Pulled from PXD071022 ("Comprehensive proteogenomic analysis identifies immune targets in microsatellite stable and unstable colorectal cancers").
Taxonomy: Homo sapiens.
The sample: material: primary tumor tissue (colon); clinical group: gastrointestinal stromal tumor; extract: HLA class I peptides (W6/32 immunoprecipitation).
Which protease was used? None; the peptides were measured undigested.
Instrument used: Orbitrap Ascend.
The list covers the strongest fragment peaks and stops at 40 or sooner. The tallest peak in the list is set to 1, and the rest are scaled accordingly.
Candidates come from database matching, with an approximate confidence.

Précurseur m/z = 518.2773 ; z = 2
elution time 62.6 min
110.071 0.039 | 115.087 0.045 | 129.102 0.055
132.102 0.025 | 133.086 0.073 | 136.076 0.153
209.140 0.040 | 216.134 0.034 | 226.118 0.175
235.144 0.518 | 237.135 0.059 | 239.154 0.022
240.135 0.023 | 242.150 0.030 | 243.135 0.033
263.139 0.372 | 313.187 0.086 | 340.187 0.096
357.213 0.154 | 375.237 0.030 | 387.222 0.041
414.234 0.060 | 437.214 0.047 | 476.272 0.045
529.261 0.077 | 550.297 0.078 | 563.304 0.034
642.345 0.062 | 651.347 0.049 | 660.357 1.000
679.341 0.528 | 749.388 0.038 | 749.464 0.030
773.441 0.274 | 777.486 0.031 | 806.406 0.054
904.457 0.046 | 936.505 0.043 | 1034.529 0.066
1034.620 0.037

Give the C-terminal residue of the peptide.
The residue is leucine or isoleucine (L/I).

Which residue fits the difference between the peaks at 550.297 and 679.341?
Subtraction gives 129.044, which matches the residue mass of glutamate (E) (129.043).

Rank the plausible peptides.
HVAELEPQI
Confidence: 99%

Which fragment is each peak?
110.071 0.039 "H immonium" | 115.087 0.045 "none" | 129.102 0.055 "none"
132.102 0.025 "y1" | 133.086 0.073 "none" | 136.076 0.153 "none"
209.140 0.040 "a2" | 216.134 0.034 "none" | 226.118 0.175 "none"
235.144 0.518 "none" | 237.135 0.059 "b2" | 239.154 0.022 "none"
240.135 0.023 "none" | 242.150 0.030 "y2-H2O" | 243.135 0.033 "y2-NH3"
263.139 0.372 "none" | 313.187 0.086 "none" | 340.187 0.096 "y3-NH3"
357.213 0.154 "y3" | 375.237 0.030 "none" | 387.222 0.041 "none"
414.234 0.060 "none" | 437.214 0.047 "b4" | 476.272 0.045 "none"
529.261 0.077 "none" | 550.297 0.078 "b5" | 563.304 0.034 "none"
642.345 0.062 "none" | 651.347 0.049 "a6" | 660.357 1.000 "none"
679.341 0.528 "b6" | 749.388 0.038 "none" | 749.464 0.030 "none"
773.441 0.274 "none" | 777.486 0.031 "none" | 806.406 0.054 "none"
904.457 0.046 "b8" | 936.505 0.043 "none" | 1034.529 0.066 "none"
1034.620 0.037 "none"

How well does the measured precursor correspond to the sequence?
Expected m/z 518.2771; deviation +0.4 ppm.

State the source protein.
Obscurin (OBSCN, Q5VST9), residues 1710 to 1718.

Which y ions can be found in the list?
y1 and y3.

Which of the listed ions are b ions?
b2, b4, b5, b6 and b8.